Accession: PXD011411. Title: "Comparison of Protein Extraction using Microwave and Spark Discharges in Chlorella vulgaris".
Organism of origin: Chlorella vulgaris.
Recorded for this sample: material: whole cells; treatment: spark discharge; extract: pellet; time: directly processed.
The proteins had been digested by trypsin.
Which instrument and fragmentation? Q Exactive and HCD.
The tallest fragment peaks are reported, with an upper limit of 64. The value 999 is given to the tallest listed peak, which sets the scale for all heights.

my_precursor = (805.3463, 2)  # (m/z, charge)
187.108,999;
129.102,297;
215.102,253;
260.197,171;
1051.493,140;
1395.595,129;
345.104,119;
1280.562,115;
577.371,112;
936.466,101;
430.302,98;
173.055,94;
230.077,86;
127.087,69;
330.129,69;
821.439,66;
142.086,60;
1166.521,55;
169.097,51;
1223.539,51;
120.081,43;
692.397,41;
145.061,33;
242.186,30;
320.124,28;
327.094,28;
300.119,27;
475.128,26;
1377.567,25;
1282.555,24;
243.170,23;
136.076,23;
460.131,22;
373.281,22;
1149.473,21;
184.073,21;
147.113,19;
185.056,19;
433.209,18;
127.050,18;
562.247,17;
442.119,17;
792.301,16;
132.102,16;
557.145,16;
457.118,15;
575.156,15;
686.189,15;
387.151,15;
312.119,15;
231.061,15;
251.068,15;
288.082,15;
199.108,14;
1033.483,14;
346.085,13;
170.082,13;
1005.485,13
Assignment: DVDGGDN(deam)DEDFGLKL (confident, 99%)
Modified residues: deamidation on N7
Formula: C67H100N16O30
Monoisotopic mass: 1608.6791 Da
Share of listed intensity explained: 78%
Backbone bonds with an ion: 13 of 14
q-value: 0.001
Protein: PSII 6.1 kDa protein (D9Q98_000588, A0A9D4TYN7)
Taxon: Chlorella vulgaris
Precursor neutral mass: 1608.678 Da
Fragment assignments: 120.081 (F immonium), 132.102 (y(1)), 145.061 (int(DG-CO)), 173.055 (int(DG)), 187.108 (a(2)), 215.102 (b(2)), 230.077 (int(DGG)), 231.061 (int(DN(deam))), 242.186 (y(2)-H2O), 243.170 (y(2)-NH3), 260.197 (y(2)), 288.082 (int(GDN(deam))), 312.119 (b(3)-H2O), 320.124 (int(DFG)), 330.129 (b(3)), 345.104 (int(DGGD)), 373.281 (y(3)), 387.151 (b(4)), 430.302 (y(4)), 433.209 (int(DFGL)), 475.128 (int(DN(deam)DE)), 577.371 (y(5)), 692.397 (y(6)), 821.439 (y(7)), 936.466 (y(8)), 1033.483 (y(9)-H2O), 1051.493 (y(9)), 1166.521 (y(10)), 1223.539 (y(11)), 1280.562 (y(12)), 1377.567 (y(13)-H2O), 1395.595 (y(13))